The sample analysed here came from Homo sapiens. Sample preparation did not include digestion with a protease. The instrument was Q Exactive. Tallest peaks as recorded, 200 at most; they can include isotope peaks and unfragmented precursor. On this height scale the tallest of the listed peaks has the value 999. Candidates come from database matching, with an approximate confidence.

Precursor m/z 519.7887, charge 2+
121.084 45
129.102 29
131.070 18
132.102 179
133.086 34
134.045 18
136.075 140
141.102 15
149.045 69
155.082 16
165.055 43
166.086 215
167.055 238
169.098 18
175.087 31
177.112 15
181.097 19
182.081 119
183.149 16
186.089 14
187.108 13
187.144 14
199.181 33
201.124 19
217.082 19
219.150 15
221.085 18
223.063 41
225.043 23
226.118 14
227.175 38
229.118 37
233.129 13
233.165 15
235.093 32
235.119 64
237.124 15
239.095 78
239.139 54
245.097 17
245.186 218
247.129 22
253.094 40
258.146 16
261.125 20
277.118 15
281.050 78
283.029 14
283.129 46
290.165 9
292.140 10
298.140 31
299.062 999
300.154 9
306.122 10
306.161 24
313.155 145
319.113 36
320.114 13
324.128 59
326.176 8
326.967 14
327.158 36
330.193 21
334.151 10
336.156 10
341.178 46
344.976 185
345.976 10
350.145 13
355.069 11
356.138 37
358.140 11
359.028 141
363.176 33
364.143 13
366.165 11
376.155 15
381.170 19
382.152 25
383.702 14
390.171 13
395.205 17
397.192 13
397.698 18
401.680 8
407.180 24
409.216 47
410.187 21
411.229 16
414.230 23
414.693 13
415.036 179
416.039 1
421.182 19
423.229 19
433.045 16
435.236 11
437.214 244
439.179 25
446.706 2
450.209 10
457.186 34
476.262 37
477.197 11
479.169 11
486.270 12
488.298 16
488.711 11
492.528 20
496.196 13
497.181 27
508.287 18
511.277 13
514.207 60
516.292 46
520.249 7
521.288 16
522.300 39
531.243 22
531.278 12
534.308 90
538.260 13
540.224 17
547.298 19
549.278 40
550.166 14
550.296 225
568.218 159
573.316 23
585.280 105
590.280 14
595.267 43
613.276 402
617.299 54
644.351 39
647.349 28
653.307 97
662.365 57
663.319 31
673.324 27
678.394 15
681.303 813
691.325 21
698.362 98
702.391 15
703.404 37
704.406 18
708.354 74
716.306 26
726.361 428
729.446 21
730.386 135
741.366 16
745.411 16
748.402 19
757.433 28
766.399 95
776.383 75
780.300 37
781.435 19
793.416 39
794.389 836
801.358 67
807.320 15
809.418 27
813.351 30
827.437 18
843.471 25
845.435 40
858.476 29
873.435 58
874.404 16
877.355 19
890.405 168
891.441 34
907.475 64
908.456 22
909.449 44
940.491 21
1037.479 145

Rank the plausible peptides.
M(ox)PHDAIILL (99%)

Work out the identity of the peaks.
132.102 y1+, 181.097 b2-CH4SO+, 227.175 y2-H2O+, 245.097 b2+, 245.186 y2+, 300.154 DAI internal, 324.128 HDA internal, 350.145 PHD internal, 364.143 b3-H2O+, 382.152 b3+, 397.698 b7++, 421.182 PHDA internal, 437.214 HDAI internal, 479.169 b4-H2O+, 497.181 b4+, 511.277 precursor-NH3++, 540.224 a5+, 568.218 b5+, 647.349 PHDAII internal, 653.307 a6+, 681.303 b6+, 730.386 b7-CH4SO+, 776.383 b7-H2O+, 794.389 b7+, 843.471 b8-CH4SO+, 907.475 b8+